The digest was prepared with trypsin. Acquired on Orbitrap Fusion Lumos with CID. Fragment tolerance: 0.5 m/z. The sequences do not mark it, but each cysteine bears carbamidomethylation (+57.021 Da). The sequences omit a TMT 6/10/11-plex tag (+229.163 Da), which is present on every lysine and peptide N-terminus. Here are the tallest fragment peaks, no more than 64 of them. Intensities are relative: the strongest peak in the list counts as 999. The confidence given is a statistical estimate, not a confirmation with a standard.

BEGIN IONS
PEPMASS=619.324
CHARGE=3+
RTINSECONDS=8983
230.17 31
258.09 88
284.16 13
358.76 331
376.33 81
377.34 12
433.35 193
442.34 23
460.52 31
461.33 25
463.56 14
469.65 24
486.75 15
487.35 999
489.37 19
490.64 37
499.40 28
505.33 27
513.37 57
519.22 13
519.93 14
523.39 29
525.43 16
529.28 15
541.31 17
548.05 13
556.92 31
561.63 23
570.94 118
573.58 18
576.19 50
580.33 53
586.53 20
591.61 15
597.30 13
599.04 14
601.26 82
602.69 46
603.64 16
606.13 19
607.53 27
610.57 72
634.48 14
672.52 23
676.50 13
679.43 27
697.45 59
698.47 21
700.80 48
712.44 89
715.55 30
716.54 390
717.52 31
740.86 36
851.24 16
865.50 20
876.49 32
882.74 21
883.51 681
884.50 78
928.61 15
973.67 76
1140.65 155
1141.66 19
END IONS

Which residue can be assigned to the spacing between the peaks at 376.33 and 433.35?
The interval measures 57.02 and matches glycine (G), residue mass 57.02.

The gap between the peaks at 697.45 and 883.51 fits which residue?
Spacing 186.06 -> tryptophan (W), residue mass 186.08.

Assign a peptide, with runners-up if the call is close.
PGEPSWPCPWGK
Match confidence: 99%

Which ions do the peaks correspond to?
358.76 y4^2+, 376.33 y1, 377.34 y1 M+1, 433.35 y2, 442.34 b6^2+, 487.35 y6^2+, 513.37 b3, 570.94 b8^2+, 580.33 y7^2+, 672.52 y9^2+, 679.43 b5-H2O, 697.45 b5, 712.44 b10^2+, 716.54 y4, 717.52 y4 M+1, 740.86 b11^2+, 876.49 y5, 883.51 b6, 884.50 b6 M+1, 973.67 y6, 1140.65 b8, 1141.66 b8 M+1

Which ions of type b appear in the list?
b3, b5, b6, b8, b10 and b11.

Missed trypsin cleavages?
It has none.

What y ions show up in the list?
y1, y2, y4, y5, y6, y7 and y9.

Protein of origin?
Cysteine--tRNA ligase, cytoplasmic (CARS1, P49589), residues 328 to 339.